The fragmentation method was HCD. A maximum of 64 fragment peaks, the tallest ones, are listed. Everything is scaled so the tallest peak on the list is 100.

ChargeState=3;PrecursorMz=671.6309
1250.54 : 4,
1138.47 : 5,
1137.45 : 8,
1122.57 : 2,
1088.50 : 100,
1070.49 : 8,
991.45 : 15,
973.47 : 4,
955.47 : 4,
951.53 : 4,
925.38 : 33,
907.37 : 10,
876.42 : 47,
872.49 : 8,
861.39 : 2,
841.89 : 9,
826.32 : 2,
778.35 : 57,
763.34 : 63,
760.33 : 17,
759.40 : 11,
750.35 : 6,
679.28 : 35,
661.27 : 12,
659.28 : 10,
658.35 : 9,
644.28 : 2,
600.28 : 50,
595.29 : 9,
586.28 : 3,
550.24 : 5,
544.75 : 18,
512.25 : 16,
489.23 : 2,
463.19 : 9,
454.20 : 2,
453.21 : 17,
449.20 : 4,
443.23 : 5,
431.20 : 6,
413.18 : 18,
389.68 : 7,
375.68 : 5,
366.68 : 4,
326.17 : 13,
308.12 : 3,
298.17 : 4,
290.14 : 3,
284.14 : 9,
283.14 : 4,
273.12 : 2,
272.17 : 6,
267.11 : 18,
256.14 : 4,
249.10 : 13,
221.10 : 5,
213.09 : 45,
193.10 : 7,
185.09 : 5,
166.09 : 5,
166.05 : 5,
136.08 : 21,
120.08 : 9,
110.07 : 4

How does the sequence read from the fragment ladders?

The precursor at m/z 671.6309 with charge 3+ has a neutral mass of 2011.871 Da.

With water plus a proton (19.018) as the starting point, the y ladder from the C-terminus reads:
y2 290.14: +271.12 = possibly D + R (order not shown)
y3 453.21: +163.07 = Y
y4 600.28: +147.07 = F
y5 763.34: +163.06 = Y
y6 876.42: +113.08 = L/I
y7 991.45: +115.03 = D
y8 1088.50: +97.05 = P
The gap from the last y ion to the whole peptide (MH+) is 924.38, which corresponds to a gap, not read here

b ladder (N-terminus first), start = proton (1.007):
b2 267.11: +266.10 = possibly E + H (order not shown)
b4 550.24: +283.13 = possibly P + W (order not shown)
b5 679.28: +129.04 = E
b6 778.35: +99.07 = V
b7 925.38: +147.03 = M(+15.99)
b9 1137.45: +212.07 = possibly D + P (order not shown)
b10 1250.54: +113.09 = L/I

What the steps support is (266.10 Da)(283.13 Da)EVM[Oxidation]PDLYFY(271.12 Da); they leave the rest open. Read L as L or I.

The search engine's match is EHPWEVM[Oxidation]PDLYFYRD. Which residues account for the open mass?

266.10 Da is EH, whose residues add up to 266.102.
283.13 Da is PW, whose residues add up to 283.132.
271.12 Da is RD, whose residues add up to 271.128.
The peptide's calculated mass is 2011.877 Da.

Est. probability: 99%
Labelled peaks: 290.14 is y(2) | 453.21 is y(3) | 600.28 is y(4) | 763.34 is y(5) | 876.42 is y(6) | 991.45 is y(7) | 1088.50 is y(8) | 544.75 is y(8)^2+ | 267.11 is b(2) | 550.24 is b(4) | 679.28 is b(5) | 778.35 is b(6) | 389.68 is b(6)^2+ | 925.38 is b(7) | 463.19 is b(7)^2+ | 1137.45 is b(9) | 1250.54 is b(10) | 273.12 is y(2)-NH3 | 1070.49 is y(8)-H2O | 249.10 is b(2)-H2O | 661.27 is b(5)-H2O | 760.33 is b(6)-H2O | 861.39 is b(7)-CH4SO | 907.37 is b(7)-H2O | 750.35 is a(6) | 185.09 is int. PD-CO | 213.09 is int. PD | 256.14 is int. PW-CO | 284.14 is int. PW | 326.17 is int. PDL | 413.18 is int. PWE | 489.23 is int. PDLY | 512.25 is int. PWEV | 110.07 is imm. H | 120.08 is imm. F | 136.08 is imm. Y